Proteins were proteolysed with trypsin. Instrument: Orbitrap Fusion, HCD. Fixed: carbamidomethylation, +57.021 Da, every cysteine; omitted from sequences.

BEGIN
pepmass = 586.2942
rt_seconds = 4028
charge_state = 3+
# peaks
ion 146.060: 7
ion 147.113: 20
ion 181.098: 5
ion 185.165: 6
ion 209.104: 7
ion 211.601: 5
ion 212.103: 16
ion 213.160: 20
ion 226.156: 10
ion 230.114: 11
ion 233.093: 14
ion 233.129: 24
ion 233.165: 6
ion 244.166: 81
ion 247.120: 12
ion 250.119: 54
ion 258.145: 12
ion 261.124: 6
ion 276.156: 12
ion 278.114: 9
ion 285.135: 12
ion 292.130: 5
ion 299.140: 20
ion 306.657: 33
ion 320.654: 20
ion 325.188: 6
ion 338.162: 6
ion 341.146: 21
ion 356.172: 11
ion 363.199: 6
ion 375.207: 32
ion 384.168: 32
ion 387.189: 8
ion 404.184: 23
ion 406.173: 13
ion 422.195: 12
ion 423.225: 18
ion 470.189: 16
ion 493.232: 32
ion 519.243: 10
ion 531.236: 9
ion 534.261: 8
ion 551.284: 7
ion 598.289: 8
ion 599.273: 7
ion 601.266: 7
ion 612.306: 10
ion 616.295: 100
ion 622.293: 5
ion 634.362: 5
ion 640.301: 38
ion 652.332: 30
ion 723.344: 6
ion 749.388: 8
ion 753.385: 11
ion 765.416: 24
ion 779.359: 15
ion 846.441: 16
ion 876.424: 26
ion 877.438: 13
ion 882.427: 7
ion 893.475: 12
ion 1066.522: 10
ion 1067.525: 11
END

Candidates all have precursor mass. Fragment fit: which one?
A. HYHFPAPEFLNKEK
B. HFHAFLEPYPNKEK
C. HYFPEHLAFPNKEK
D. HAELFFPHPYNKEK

Final answer: B, HFHAFLEPYPNKEK. b and y ion matches: 2 for A, 11 for B, 3 for C and 4 for D.

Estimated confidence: highly likely
Labelled peaks: 147.11 = y1 | 276.16 = y2 | 285.14 = b2 | 422.20 = b3 | 211.60 = b3++ | 493.23 = b4 | 247.12 = b4++ | 640.30 = b5 | 320.65 = b5++ | 753.39 = b6 | 882.43 = b7 | 258.15 = y2-H2O | 404.18 = b3-H2O | 622.29 = b5-H2O | 612.31 = a5 | 356.17 = int(FHA)